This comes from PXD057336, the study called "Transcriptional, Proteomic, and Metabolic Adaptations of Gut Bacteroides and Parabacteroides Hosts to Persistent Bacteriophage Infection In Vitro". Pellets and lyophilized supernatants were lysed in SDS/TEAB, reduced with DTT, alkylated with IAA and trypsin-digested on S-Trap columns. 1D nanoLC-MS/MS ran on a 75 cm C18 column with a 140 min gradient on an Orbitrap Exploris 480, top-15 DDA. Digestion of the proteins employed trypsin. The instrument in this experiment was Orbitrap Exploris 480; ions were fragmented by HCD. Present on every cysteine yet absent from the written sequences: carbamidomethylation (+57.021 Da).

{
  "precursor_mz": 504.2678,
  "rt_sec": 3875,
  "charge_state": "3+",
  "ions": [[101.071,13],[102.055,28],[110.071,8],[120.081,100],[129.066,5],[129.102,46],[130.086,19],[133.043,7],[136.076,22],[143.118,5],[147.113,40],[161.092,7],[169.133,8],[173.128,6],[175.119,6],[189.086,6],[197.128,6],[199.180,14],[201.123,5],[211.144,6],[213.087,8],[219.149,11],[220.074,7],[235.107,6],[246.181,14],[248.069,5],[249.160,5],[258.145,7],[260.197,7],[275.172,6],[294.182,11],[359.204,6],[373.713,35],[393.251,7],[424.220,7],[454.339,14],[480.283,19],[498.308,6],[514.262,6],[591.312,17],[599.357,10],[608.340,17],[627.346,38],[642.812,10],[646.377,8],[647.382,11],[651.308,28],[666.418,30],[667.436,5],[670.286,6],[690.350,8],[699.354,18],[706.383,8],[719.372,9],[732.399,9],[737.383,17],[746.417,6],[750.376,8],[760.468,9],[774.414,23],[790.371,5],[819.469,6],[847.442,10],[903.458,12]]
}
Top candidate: LLRDEFEQSFVK
Estimated confidence: low
Also possible: ILRDEFEQSFVK (low)
Leucine and isoleucine cannot be told apart here.
Peaks accounted for (first sequence):
imm Q 101.071
imm E 102.055
imm F 120.081
y_1-H2O+ 129.102
y_1-NH3+ 130.086
y_1+ 147.113
y_3++ 197.128
a_2+ 199.180
SF internal 235.107
y_2+ 246.181
y_3+ 393.251
y_4+ 480.283
b_4+ 498.308
LRDE internal 514.262
y_5-NH3+ 591.312
y_5+ 608.340
b_5+ 627.346
y_10++ 642.812
y_11-H2O++ 690.350
y_11++ 699.354
y_6-H2O+ 719.372
y_6+ 737.383
a_6+ 746.417
b_6+ 774.414
b_7+ 903.458